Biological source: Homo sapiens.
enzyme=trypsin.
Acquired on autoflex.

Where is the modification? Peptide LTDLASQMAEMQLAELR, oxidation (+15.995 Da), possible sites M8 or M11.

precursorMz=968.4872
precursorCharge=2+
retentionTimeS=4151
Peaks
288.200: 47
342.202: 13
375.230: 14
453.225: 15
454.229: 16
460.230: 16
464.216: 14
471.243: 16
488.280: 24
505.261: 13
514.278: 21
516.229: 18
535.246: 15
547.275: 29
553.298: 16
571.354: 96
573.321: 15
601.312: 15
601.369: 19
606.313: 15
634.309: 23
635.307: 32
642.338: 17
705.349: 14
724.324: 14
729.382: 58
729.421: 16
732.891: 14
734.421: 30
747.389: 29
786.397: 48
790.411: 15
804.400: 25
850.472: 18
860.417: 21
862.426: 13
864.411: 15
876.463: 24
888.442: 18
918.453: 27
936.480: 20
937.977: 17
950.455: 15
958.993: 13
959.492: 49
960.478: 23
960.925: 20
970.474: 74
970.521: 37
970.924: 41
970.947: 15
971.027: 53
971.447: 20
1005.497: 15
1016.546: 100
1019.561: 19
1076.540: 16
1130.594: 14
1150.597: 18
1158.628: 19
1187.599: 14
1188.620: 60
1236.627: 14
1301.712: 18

The modified site is M11, giving LTDLASQMAEM[+15.9949]QLAELR. With the modification on M11 there is a fit to b8 at 860.417, y7 at 876.463 and y9 at 1076.540; with it on M8 there is not.

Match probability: 0.99
Identified fragments:
729.38 → b7
959.49 → precursor-H2O++
288.20 → y2
488.28 → y4
876.46 → y7
860.42 → b8
514.28 → b5
936.48 → precursor-CH4SO++
601.37 → y5
1076.54 → y9
729.42 → y6
573.32 → a6
601.31 → b6
1005.50 → y8
Likely interfering peptide: EVLEYLGNPANYPVSIR (2+), giving b3 342.20, y3 375.23, b4 471.24, y5 571.35, b5 634.31, b6 747.39, b8 918.45, y9 1016.55, y10 1130.59